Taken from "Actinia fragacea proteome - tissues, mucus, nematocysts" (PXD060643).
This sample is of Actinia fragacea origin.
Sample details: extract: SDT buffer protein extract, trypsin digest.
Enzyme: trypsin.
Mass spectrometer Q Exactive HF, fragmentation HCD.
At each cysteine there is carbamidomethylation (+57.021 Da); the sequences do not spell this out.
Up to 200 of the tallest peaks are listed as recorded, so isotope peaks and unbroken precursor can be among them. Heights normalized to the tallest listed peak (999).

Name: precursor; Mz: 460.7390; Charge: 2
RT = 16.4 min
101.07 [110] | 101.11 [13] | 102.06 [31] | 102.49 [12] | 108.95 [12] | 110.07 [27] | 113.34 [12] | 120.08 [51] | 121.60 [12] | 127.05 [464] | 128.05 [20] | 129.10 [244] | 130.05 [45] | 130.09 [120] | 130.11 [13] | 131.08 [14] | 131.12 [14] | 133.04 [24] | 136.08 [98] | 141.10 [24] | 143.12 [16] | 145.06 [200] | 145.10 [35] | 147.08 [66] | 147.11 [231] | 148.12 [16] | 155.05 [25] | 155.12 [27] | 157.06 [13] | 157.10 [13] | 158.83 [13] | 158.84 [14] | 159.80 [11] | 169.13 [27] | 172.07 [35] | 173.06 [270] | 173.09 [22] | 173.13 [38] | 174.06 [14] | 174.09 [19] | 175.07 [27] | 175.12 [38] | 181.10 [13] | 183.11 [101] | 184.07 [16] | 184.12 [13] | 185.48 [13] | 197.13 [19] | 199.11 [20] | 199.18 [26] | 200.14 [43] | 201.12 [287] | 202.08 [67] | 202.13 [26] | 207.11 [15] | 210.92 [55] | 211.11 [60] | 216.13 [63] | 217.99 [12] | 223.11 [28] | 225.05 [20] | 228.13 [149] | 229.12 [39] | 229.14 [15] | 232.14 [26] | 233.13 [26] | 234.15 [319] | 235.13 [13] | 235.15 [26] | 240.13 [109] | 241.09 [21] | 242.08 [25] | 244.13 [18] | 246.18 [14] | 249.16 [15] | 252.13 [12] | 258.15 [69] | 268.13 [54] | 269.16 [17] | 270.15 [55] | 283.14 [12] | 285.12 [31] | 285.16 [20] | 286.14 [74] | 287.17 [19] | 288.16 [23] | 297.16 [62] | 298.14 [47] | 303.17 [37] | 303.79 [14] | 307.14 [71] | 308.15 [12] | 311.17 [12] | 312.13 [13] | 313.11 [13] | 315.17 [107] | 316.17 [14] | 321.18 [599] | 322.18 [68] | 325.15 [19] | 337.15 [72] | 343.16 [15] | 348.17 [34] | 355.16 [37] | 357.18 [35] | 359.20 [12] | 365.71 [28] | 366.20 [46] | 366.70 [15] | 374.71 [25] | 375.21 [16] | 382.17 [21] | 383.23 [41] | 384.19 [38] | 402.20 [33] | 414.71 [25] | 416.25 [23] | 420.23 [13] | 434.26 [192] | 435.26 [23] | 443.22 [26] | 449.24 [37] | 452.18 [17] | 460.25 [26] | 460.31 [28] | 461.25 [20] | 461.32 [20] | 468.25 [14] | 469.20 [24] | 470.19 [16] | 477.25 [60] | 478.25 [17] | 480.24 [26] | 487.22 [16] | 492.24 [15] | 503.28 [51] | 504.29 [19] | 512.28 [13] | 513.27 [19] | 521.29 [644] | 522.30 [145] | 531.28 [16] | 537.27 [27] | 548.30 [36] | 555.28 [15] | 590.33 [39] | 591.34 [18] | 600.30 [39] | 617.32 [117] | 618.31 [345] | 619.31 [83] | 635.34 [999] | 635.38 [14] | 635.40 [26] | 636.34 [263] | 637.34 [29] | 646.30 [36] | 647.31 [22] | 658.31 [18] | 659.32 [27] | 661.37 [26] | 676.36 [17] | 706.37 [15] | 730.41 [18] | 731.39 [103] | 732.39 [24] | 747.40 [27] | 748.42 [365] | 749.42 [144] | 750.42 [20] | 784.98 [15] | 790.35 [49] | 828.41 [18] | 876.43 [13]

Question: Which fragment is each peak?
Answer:
147.11	y1 +K
234.15	y2 +S
321.18	y3 +S
434.26	y4 +L
521.29	y5 +S
635.34	y6 +N
748.42	y7 +L
374.71	y7²⁺
173.06	b2 +GD
286.14	b3 +L
487.22	b5 +NS
600.30	b6 +L
129.10	y1-H2O
130.09	y1-NH3
216.13	y2-H2O
303.17	y3-H2O
416.25	y4-H2O
503.28	y5-H2O
617.32	y6-H2O
618.31	y6-NH3
730.41	y7-H2O
731.39	y7-NH3
365.71	y7-H2O²⁺
366.20	y7-NH3²⁺
155.05	b2-H2O
268.13	b3-H2O
382.17	b4-H2O
469.20	b5-H2O
470.19	b5-NH3
145.06	a2
258.15	a3
147.08	internal-SS-CO
157.06	internal-SS-H2O
173.13	internal-SL-CO
174.09	internal-NS-CO
175.07	internal-SS
183.11	internal-SL-H2O
184.07	internal-NS-H2O
200.14	internal-LN-CO
201.12	internal-SL
202.08	internal-NS
228.13	internal-LN
229.12	internal-DL
270.15	internal-SLS-H2O
288.16	internal-SLS
297.16	internal-LNS-H2O
315.17	internal-LNS
343.16	internal-DLN
402.20	internal-NSLS
101.11	K immonium
130.11	y1-H2O+i
148.12	y1+i
174.06	b2+i
184.12	internal-SL-H2O+i
202.13	internal-SL+i
229.14	internal-LN+i
235.15	y2+i
316.17	internal-LNS+i
322.18	y3+i
366.70	y7-NH3²⁺+i
375.21	y7²⁺+i
435.26	y4+i
504.29	y5-H2O+i
522.30	y5+i
619.31	y6-NH3+i
636.34	y6+i
637.34	y6+2i
732.39	y7-NH3+i
749.42	y7+i
750.42	y7+2i

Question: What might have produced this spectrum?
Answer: GDLNSLSSK, 99%